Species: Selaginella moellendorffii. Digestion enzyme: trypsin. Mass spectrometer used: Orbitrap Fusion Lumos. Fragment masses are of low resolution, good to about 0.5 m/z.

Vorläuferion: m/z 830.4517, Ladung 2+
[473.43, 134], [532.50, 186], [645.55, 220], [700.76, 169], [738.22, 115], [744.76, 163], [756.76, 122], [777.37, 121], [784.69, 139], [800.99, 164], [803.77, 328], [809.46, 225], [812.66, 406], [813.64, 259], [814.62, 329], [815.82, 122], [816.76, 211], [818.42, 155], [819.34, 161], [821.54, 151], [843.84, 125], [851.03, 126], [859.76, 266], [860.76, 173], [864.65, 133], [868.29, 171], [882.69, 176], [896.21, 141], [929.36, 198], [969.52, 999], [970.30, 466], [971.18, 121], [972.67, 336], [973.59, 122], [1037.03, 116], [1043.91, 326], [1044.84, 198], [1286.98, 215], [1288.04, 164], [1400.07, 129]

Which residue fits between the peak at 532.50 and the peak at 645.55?
It works out to 113.05, which fits leucine or isoleucine (L/I) (residue mass 113.08).

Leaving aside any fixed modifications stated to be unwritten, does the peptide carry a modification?
No, nothing to report.

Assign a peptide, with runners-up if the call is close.
FLINEALDVIEAAGGK
Confidence: 99%

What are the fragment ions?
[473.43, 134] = unassigned, [532.50, 186] = y(6), [645.55, 220] = y(7), [700.76, 169] = y(14)^2+, [738.22, 115] = unassigned, [744.76, 163] = y(8), [756.76, 122] = unassigned, [777.37, 121] = unassigned, [784.69, 139] = b(7)-NH3, [800.99, 164] = unassigned, [803.77, 328] = unassigned, [809.46, 225] = unassigned, [812.66, 406] = unassigned, [813.64, 259] = unassigned, [814.62, 329] = unassigned, [815.82, 122] = unassigned, [816.76, 211] = unassigned, [818.42, 155] = unassigned, [819.34, 161] = unassigned, [821.54, 151] = precursor-H2O^2+, [843.84, 125] = unassigned, [851.03, 126] = unassigned, [859.76, 266] = y(9), [860.76, 173] = y(9) isotope, [864.65, 133] = unassigned, [868.29, 171] = unassigned, [882.69, 176] = unassigned, [896.21, 141] = unassigned, [929.36, 198] = unassigned, [969.52, 999] = unassigned, [970.30, 466] = unassigned, [971.18, 121] = unassigned, [972.67, 336] = y(10), [973.59, 122] = y(10) isotope, [1037.03, 116] = unassigned, [1043.91, 326] = y(11), [1044.84, 198] = y(11) isotope, [1286.98, 215] = y(13), [1288.04, 164] = y(13) isotope, [1400.07, 129] = y(14) or b(13)